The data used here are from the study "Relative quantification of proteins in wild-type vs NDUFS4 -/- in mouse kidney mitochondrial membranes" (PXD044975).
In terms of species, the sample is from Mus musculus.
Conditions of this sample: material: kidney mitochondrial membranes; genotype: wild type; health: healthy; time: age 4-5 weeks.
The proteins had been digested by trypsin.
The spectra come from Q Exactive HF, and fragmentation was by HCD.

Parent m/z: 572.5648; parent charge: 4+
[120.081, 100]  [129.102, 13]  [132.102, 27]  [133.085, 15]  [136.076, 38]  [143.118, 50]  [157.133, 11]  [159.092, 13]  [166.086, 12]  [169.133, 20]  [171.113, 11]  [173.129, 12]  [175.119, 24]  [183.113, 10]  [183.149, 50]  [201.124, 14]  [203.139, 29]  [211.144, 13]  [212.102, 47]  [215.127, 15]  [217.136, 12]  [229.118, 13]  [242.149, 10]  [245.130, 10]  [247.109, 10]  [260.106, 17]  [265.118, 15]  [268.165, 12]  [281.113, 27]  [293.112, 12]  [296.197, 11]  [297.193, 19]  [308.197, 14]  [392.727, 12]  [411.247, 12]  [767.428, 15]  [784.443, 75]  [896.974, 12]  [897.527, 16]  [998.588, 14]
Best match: GGPLGIMQAVLDHTIPYLHVR (good)
Formula: C104H167N29O27S | Monoisotopic mass: 2286.2307 Da | Error: -0.3 ppm | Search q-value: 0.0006 | Protein: Isovaleryl-CoA dehydrogenase, mitochondrial (Ivd, Q9JHI5) | Position in protein: 290-310 | Organism: Mus musculus | Specificity: one end was not made by the enzyme | Residues whose order the peaks leave open: G1-P3, L4-I6, M7-Q8, A9-H13, P16-L18, H19-V20
Ions assigned:
[120.081, 100](unknown)  [129.102, 13](unknown)  [132.102, 27](unknown)  [133.085, 15](unknown)  [136.076, 38](immonium Y)  [143.118, 50](unknown)  [157.133, 11](unknown)  [159.092, 13](unknown)  [166.086, 12](unknown)  [169.133, 20](unknown)  [171.113, 11](unknown)  [173.129, 12](unknown)  [175.119, 24](y1)  [183.113, 10](unknown)  [183.149, 50](unknown)  [201.124, 14](unknown)  [203.139, 29](unknown)  [211.144, 13](unknown)  [212.102, 47](b3)  [215.127, 15](unknown)  [217.136, 12](unknown)  [229.118, 13](unknown)  [242.149, 10](unknown)  [245.130, 10](unknown)  [247.109, 10](unknown)  [260.106, 17](unknown)  [265.118, 15](unknown)  [268.165, 12](int. GPL)  [281.113, 27](unknown)  [293.112, 12](unknown)  [296.197, 11](unknown)  [297.193, 19](unknown)  [308.197, 14](unknown)  [392.727, 12](y6 2+)  [411.247, 12](y3)  [767.428, 15](y13 2+)  [784.443, 75](y6)  [896.974, 12](y15 2+)  [897.527, 16](y7)  [998.588, 14](y8)